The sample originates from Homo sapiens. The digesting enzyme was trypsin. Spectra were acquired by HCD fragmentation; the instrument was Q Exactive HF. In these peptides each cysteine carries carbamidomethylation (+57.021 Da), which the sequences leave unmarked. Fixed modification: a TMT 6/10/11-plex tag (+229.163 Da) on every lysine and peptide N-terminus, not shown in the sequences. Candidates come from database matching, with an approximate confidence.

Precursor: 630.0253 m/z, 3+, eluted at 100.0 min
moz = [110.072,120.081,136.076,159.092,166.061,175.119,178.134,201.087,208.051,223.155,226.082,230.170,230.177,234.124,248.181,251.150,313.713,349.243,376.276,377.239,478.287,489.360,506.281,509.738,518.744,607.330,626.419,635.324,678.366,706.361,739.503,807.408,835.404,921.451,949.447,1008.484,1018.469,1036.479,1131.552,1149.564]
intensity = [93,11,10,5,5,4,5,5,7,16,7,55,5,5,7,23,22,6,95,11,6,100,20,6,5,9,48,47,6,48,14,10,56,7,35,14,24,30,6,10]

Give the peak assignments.
m/z 376.276: y1 +K
m/z 489.360: y2 +L
m/z 626.419: y3 +H
m/z 313.713: y3(2+)
m/z 739.503: y4 +L
m/z 377.239: b1 +F
m/z 506.281: b2 +E
m/z 635.324: b3 +E
m/z 706.361: b4 +A
m/z 835.404: b5 +E
m/z 949.447: b6 +N
m/z 1036.479: b7 +S
m/z 1149.564: b8 +L
m/z 1018.469: b7-H2O
m/z 1131.552: b8-H2O
m/z 349.243: a1
m/z 478.287: a2
m/z 607.330: a3
m/z 678.366: a4
m/z 807.408: a5
m/z 921.451: a6
m/z 1008.484: a7
m/z 201.087: int(EA)
m/z 223.155: int(LH-CO)
m/z 251.150: int(LH)
m/z 110.072: immonium H
m/z 120.081: immonium F
m/z 230.170: whole tag

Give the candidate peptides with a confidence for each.
FEEAENSLLHLK
Confidence: firm, 99%

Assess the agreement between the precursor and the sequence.
The m/z calculates to 630.0242, so the error is +1.8 ppm.